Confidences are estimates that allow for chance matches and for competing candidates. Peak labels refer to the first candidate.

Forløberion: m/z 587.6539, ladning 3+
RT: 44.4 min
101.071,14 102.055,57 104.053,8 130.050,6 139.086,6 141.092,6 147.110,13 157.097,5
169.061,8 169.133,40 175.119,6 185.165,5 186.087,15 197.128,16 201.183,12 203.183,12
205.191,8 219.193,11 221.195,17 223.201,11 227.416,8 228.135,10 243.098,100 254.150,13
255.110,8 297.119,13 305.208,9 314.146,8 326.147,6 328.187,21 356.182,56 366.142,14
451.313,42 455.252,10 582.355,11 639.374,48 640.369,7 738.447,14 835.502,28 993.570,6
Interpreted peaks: [(451.313, "y1 +K[iTRAQ8plex]"), (582.355, "y2 +M"), (639.374, "y3 +G"), (738.447, "y4 +V"), (835.502, "y5 +P"), (993.570, "y7 +SA"), (243.098, "b2 +[Acetyl]-AE"), (356.182, "b3 +L"), (455.252, "b4 +V"), (328.187, "a3"), (157.097, "int(VG)"), (169.133, "int(PV-CO)"), (186.087, "int(QG)"), (197.128, "int(PV)"), (228.135, "int(VQ)"), (254.150, "int(PVG)"), (314.146, "int(QGQ)"), (101.071, "immonium Q"), (102.055, "immonium E"), (104.053, "immonium M")]
Top candidate: [Acetyl]-AELVQGQSAPVGMK[iTRAQ8plex], 99%
PTMs: acetylation on the N-terminus and an iTRAQ 8-plex tag on K14 | Theoretical neutral mass: 1759.9445 Da | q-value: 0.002 | Protein: Far upstream element binding protein 3 (FUBP3, A0A452GB61) | Location: 2-15 | Species: Capra hircus | Precursor neutral mass: 1759.940 Da | Order taken from the database: A1-E2, Q5-Q7, S8-A9

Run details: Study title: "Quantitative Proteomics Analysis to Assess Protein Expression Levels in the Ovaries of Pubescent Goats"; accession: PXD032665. Source organism: Capra hircus. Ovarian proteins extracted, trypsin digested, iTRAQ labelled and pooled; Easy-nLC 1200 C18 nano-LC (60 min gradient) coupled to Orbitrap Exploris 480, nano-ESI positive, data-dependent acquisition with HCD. The sample: strain: Anhui white goat; material: ovary; itraq mix: prepubertal and pubertal ovaries. The protease used was trypsin.